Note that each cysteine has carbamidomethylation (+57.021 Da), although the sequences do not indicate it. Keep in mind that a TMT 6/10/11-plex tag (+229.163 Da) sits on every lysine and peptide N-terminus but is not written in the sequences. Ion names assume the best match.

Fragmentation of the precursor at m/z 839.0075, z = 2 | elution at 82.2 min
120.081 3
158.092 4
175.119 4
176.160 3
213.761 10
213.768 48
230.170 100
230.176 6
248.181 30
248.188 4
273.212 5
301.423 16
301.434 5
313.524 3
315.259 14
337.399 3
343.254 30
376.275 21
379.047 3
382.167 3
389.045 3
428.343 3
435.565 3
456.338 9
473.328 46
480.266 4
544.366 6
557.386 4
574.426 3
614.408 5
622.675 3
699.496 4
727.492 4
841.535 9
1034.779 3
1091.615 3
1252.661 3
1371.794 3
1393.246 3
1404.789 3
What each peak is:
  230.170 whole tag
  315.259 a1
  343.254 b1
  376.275 y1
  428.343 a2
  456.338 b2
  473.328 y2
  544.366 y3
  557.386 b3
  614.408 b4
  699.496 a5
  727.492 b5
  841.535 b6
Suggested sequence: ILTGLNYEAPK
Conf.: 99%
Mods: only the fixed ones | Chemical formula: C72[13C]8H131N15[15N]2O21 | Theoretical neutral mass: 1675.9915 Da | Precursor mass error: +5.4 ppm | Bond coverage: 9 of 10 | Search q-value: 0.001 | Protein match: Sterol-4-alpha-carboxylate 3-dehydrogenase, decarboxylating (Nsdhl, Q9R1J0) | Protein's organism: Mus musculus | Precursor neutral mass: 1676.000 Da | Stretches of unproven order: Y7-E8

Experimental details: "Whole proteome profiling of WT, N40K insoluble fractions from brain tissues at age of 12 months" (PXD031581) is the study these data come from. Sample: Mus musculus. The digesting enzyme was trypsin. Instrument = Q Exactive HF; fragmentation = HCD.